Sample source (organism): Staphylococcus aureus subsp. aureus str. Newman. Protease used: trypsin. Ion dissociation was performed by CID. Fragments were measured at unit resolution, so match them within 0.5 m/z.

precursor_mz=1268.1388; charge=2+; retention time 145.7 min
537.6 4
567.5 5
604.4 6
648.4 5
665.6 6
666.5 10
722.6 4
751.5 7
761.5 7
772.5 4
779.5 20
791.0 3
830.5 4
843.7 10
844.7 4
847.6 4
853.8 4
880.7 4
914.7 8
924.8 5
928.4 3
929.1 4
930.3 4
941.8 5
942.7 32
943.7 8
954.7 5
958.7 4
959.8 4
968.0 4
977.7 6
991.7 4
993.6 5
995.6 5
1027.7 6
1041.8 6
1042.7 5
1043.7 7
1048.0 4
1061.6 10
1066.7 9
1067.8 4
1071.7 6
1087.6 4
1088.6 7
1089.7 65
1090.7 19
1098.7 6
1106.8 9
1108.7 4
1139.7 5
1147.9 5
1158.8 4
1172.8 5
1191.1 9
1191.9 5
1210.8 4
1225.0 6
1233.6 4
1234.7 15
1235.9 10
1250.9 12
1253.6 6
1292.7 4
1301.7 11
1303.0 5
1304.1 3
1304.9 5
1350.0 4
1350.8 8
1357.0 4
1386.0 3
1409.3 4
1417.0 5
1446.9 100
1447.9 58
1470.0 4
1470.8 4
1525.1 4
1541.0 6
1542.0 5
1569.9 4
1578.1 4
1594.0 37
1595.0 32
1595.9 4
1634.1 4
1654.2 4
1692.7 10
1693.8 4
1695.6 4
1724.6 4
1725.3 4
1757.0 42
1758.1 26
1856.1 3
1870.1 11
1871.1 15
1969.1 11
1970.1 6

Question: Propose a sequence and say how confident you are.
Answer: K[Label:13C(6)15N(2)]GDVEEIYFPDFEDYILLWK[Label:13C(6)15N(2)]
Reliability: 0.99

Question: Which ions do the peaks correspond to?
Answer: 567.5: y4, 843.7: y6, 958.7: y7, 1234.7: y9, 1350.0: y10, 1446.9: y11, 1594.0: y12, 1757.0: y13, 1870.1: y14, 537.6: b5, 666.5: b6, 779.5: b7, 942.7: b8, 1089.7: b9, 1301.7: b11, 1692.7: b14, 1856.1: b15, 1969.1: b16, 941.8: y7-NH3, 648.4: b6-H2O, 761.5: b7-H2O, 1071.7: b9-H2O, 751.5: a7, 1061.6: a9, 1191.1: b19 2+ or y19-H2O 2+, 844.7: y6 M+1, 943.7: b8 M+1, 1090.7: b9 M+1, 1235.9: y9 M+1, 1447.9: y11 M+1, 1595.0: y12 M+1, 1693.8: b14 M+1, 1758.1: y13 M+1, 1871.1: y14 M+1, 1970.1: b16 M+1

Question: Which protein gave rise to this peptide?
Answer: Uncharacterized N-acetyltransferase SAV1176 (SAV1176, Q931T2), residues 65 to 84.

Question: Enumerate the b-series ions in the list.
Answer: b5, b6, b7, b8, b9, b11, b14, b15 and b16.

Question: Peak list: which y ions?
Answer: y4, y6, y7, y9, y10, y11, y12, y13 and y14.

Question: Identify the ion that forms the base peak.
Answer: m/z 1446.9 is due to y11, that is, the last 11 residues (PDFEDYILLWK), charge 1+.